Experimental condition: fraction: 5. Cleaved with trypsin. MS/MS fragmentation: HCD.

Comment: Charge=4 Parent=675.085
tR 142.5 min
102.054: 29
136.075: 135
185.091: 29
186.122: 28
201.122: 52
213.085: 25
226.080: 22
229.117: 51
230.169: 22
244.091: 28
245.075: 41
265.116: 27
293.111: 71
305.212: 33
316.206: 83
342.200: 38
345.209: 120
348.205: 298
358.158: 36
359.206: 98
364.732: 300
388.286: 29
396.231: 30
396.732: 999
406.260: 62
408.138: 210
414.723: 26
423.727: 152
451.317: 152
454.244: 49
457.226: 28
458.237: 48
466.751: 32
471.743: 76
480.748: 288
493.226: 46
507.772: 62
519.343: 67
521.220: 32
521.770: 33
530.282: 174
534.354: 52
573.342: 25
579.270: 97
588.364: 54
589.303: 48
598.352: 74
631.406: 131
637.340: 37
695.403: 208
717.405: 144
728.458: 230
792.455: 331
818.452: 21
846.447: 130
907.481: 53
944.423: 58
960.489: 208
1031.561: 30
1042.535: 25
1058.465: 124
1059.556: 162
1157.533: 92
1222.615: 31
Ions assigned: 451.32 -> y1, 598.35 -> y2, 695.40 -> y3, 348.21 -> y3++, 792.46 -> y4, 396.73 -> y4++, 907.48 -> y5, 454.24 -> y5++, 406.26 -> b1, 519.34 -> b2, 944.42 -> b5, 1058.47 -> b6, 1157.53 -> b7, 534.35 -> y2-CH4SO, 631.41 -> y3-CH4SO, 316.21 -> y3-CH4SO++, 728.46 -> y4-CH4SO, 364.73 -> y4-CH4SO++, 588.36 -> b3-H3PO4, 717.41 -> b4-H3PO4, 846.45 -> b5-H3PO4, 960.49 -> b6-H3PO4, 1059.56 -> b7-H3PO4, 1222.62 -> b8-H3PO4, 185.09 -> internal DP-CO, 201.12 -> internal DI-CO, 213.09 -> internal DP, 226.08 -> internal EN-H2O, 229.12 -> internal DI, 244.09 -> internal EN, 245.08 -> internal ED, 265.12 -> internal YE-CO, 293.11 -> internal YE, 342.20 -> internal DIL, 358.16 -> internal EDI, 408.14 -> internal YED, 457.23 -> internal DILD, 521.22 -> internal YEDI, 102.05 -> immonium E, 136.08 -> immonium Y, 305.21 -> intact tag
Possible identities:
* (+304.21)-TLS(+79.97)EENVYEDILDPPM(+15.99)K(+304.21) - 99%
Monoisotopic mass: 2696.3153 Da
Backbone bonds with an ion: 10 of 16
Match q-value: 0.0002